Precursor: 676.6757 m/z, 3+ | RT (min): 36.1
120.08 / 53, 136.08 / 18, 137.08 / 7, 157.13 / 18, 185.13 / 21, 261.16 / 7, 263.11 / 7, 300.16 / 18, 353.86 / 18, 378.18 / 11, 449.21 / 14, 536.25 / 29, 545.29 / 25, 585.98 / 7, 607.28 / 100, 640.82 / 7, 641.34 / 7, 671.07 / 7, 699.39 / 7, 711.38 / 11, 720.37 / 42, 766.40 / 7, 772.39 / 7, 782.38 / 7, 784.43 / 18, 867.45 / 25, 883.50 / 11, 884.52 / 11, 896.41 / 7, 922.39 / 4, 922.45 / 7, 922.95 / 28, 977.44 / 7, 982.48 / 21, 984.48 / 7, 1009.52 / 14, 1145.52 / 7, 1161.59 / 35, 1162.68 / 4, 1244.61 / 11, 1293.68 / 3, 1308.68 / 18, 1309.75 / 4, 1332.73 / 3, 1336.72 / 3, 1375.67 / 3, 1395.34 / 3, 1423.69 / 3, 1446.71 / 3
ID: AIDLNKEVFDFLSSAC[Carbamidomethyl]AK
Estimated confidence: probable, 90%
Competing matches: none found
Elemental formula: C90H142N22O29S; Calculated mass: 2027.0034 Da; Precursor mass error: +0.9 ppm; Matched intensity: 31%; Cleavages seen: 7 of 17; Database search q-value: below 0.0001; Order not fixed by the main ion series: A1-I2, L4-E7, F9-S13, C16-K18
Ions assigned:
378.18  y3
449.21  y4
536.25  y5
1145.52  y10
1244.61  y11
922.45  y16²⁺
185.13  b2
300.16  b3
784.43  b7
883.50  b8
766.40  b7-H2O
157.13  a2
120.08  imm. F

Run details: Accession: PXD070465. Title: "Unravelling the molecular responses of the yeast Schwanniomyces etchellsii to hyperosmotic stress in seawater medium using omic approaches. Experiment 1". Sample details: organism: Schwanniomyces etchellsii; strain: CECT 11406; material: yeast cells. Protein cleavage by trypsin. Instrument: TripleTOF 6600+.